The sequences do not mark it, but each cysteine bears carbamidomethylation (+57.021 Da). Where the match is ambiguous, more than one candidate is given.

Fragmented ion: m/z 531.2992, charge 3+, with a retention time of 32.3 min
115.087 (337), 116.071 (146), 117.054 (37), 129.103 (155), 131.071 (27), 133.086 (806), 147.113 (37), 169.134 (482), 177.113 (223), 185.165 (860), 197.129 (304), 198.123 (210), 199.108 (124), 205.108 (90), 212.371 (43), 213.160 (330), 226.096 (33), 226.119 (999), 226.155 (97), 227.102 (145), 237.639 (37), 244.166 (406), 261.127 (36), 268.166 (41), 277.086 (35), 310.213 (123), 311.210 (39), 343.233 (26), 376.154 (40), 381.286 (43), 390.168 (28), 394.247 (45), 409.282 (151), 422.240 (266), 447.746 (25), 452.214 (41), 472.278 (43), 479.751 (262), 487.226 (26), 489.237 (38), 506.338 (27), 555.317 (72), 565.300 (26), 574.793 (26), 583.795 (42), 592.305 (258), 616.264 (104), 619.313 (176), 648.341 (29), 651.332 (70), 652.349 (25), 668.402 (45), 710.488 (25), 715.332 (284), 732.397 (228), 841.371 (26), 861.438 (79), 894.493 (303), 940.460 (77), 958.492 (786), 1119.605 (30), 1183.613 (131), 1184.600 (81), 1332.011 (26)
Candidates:
1) VLPVPQPEIM[Oxidation]EVPK [0.99]
Modifications: oxidation on M10 | Calculated monoisotopic mass: 1590.8691 Da | Bond coverage: 12 of 13 | Protein match: Beta-casein (CSN2, P05814) | Residues: 90-103 | Protein's organism: Homo sapiens | Precursor neutral mass: 1590.876 Da | Order not shown by the fragments: V1-L2
Interpreted peaks:
115.087 337 n/a
116.071 146 n/a
117.054 37 n/a
129.103 155 y1-H2O
131.071 27 n/a
133.086 806 n/a
147.113 37 y1
169.134 482 n/a
177.113 223 n/a
185.165 860 a2
197.129 304 n/a
198.123 210 n/a
199.108 124 n/a
205.108 90 n/a
212.371 43 n/a
213.160 330 b2
226.096 33 n/a
226.119 999 n/a
226.155 97 y2-H2O
227.102 145 n/a
237.639 37 n/a
244.166 406 y2
261.127 36 n/a
268.166 41 n/a
277.086 35 n/a
310.213 123 b3
311.210 39 n/a
343.233 26 y3
376.154 40 int M[Oxidation]EV
381.286 43 a4
390.168 28 int EIM[Oxidation]
394.247 45 n/a
409.282 151 b4
422.240 266 int PVPQ
447.746 25 n/a
452.214 41 int PQPE
472.278 43 y4
479.751 262 y8(2+)
487.226 26 int PEIM[Oxidation]
489.237 38 int IM[Oxidation]EV
506.338 27 b5
555.317 72 y5-CH4SO
565.300 26 int PQPEI
574.793 26 n/a
583.795 42 y10-NH3(2+)
592.305 258 y10(2+)
616.264 104 int PEIM[Oxidation]E
619.313 176 y5
648.341 29 int PVPQPE
651.332 70 n/a
652.349 25 n/a
668.402 45 y6-CH4SO
710.488 25 n/a
715.332 284 int PEIM[Oxidation]EV
732.397 228 y6
841.371 26 n/a
861.438 79 y7
894.493 303 y8-CH4SO
940.460 77 n/a
958.492 786 y8
1119.605 30 y10-CH4SO
1183.613 131 y10
1184.600 81 n/a
1332.011 26 n/a

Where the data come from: The biological source of the sample is Homo sapiens. Experimental condition: material: breast milk. The technique used to fragment the peptides was HCD.